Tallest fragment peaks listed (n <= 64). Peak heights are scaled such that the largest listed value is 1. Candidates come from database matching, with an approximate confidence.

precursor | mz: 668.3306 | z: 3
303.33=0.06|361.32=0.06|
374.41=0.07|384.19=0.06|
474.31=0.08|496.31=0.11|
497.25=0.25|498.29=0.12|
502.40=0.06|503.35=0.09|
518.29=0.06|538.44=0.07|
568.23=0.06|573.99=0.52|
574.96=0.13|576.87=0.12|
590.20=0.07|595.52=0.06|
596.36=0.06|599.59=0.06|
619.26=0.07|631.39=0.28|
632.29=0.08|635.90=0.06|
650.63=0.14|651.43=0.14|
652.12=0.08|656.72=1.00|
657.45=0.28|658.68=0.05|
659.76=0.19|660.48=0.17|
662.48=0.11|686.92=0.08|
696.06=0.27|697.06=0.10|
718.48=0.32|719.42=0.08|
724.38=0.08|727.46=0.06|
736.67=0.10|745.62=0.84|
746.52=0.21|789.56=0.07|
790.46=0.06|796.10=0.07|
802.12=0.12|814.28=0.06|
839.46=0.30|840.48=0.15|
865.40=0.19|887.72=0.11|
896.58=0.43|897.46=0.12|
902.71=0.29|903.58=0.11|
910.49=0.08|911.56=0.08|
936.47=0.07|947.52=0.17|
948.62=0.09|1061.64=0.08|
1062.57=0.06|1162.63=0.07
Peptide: QASNIVEDAKGTASQEAQR (very strong)
Mods: none
Formula: C80H135N27O33
Error: -0.8 ppm
Bond coverage: 12 of 18
Residues whose order the peaks leave open: Q1-A2, S3-N4, E7-D8, G11-T12, S14-Q15, Q18-R19
Assigned peaks: y2 at 303.33; y3 at 374.41; y4 at 503.35; y6 at 718.48; y7 at 789.56; y9 at 947.52; y9 2+ at 474.31; y10 2+ at 538.44; y11 2+ at 573.99; y13 2+ at 696.06; y14 2+ at 745.62; y15 2+ at 802.12; y17 2+ at 902.71; b4-NH3 at 384.19; b5-H2O at 496.31; b5-NH3 at 497.25; b6-H2O at 595.52; b7-H2O at 724.38; b8-H2O at 839.46; b9-H2O at 910.49; y5 or y12 2+ at 631.39; precursor-H2O 3+ at 662.48; y6 iso1 at 719.42; b8-H2O iso1 at 840.48; y9 iso1 at 948.62

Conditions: Organisms in this study: Bathymodiolus thermophilus and Bathymodiolus azoricus. Experimental condition: material: gill tissue. Protein cleavage by trypsin. Low-resolution MS/MS; allow 0.5 m/z on fragment masses.